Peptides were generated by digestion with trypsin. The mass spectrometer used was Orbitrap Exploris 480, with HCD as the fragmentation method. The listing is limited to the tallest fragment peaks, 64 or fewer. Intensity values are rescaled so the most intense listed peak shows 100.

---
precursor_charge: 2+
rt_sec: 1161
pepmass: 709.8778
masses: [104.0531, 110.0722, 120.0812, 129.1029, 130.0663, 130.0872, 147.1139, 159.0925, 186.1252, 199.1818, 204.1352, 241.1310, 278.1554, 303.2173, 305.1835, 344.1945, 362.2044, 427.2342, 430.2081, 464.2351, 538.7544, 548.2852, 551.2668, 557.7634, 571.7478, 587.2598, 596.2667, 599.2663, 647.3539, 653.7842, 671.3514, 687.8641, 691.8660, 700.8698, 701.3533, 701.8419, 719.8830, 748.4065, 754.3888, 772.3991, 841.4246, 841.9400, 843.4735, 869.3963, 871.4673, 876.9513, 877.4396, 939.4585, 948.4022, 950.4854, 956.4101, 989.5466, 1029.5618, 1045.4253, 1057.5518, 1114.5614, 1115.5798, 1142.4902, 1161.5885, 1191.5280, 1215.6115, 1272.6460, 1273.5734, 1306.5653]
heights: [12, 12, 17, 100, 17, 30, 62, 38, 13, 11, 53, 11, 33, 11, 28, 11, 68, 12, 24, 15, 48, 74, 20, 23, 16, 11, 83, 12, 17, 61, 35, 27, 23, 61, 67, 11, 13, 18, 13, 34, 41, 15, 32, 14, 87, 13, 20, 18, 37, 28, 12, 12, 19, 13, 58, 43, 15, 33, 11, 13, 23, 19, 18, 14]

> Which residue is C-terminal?
K (lysine).

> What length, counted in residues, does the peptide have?
The peptide is 14 residues long.

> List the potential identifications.
1. TRGDAAVTVWGTGK [0.99]

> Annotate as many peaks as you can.
mz,ion
129.1029,y1-H2O
130.0872,y1-NH3
147.1139,y1
159.0925,W immonium
186.1252,y2-H2O
204.1352,y2
241.1310,b2-NH3
305.1835,y3
344.1945,y4-H2O
362.2044,y4
427.2342,b9-H2O²⁺
430.2081,b4
548.2852,y5
647.3539,y6
671.3514,b7
700.8698,prec-H2O²⁺
701.3533,prec-NH3²⁺
748.4065,y7
754.3888,b8-H2O
772.3991,b8
843.4735,a9
871.4673,b9
989.5466,y10
1057.5518,b10
1114.5614,b11
1161.5885,y12
1215.6115,b12
1272.6460,b13